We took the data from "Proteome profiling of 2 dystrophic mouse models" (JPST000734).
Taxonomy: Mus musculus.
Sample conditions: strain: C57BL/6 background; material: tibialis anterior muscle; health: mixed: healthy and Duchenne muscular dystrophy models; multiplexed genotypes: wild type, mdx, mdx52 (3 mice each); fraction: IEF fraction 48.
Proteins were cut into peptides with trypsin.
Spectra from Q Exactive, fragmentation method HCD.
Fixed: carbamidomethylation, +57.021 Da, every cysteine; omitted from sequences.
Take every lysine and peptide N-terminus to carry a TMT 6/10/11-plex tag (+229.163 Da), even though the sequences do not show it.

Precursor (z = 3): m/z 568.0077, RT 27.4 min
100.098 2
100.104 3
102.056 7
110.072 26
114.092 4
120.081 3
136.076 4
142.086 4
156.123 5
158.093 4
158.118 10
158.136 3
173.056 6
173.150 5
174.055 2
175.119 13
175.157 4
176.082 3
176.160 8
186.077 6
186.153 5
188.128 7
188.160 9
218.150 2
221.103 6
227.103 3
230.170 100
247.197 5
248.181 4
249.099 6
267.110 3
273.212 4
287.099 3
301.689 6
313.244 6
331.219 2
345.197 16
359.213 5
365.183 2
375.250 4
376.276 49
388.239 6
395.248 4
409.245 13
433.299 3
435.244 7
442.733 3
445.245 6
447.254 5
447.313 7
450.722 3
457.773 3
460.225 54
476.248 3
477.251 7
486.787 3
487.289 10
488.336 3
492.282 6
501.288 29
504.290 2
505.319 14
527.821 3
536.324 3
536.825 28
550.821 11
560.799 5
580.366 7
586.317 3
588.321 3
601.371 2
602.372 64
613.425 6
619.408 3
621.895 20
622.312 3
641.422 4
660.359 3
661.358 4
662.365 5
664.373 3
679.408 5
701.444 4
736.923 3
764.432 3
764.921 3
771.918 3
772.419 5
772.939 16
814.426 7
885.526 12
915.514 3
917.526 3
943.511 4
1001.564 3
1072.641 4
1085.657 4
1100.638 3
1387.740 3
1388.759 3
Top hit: DDKPSVPEK (high)
PTMs: only the fixed ones
Formula: C67[13C]12H131N14[15N]3O23
Precursor error: +5.6 ppm
Explained intensity: 52%
Backbone bonds with an ion: 8 of 8
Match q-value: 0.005
From protein: Xin actin-binding repeat-containing protein 2 (Xirp2, Q4U4S6)
Position in protein: 2501-2509
Protein's organism: Mus musculus
Observed mass: 1701.001 Da
Termini: one end was not made by the enzyme
Peak assignments:
- y1, 376.28
- y2, 505.32
- y3, 602.37
- y3 2+, 301.69
- y4, 701.44
- y6, 885.53
- y7 2+, 621.90
- y8 2+, 679.41
- b1, 345.20
- b2, 460.23
- b3 2+, 409.25
- b4 2+, 457.77
- b5, 1001.56
- b5 2+, 501.29
- b6, 1100.64
- b6 2+, 550.82
- b5-H2O 2+, 492.28
- a6, 1072.64
- int(KPSV), 641.42
- imm. E, 102.06
- tag ion, 230.17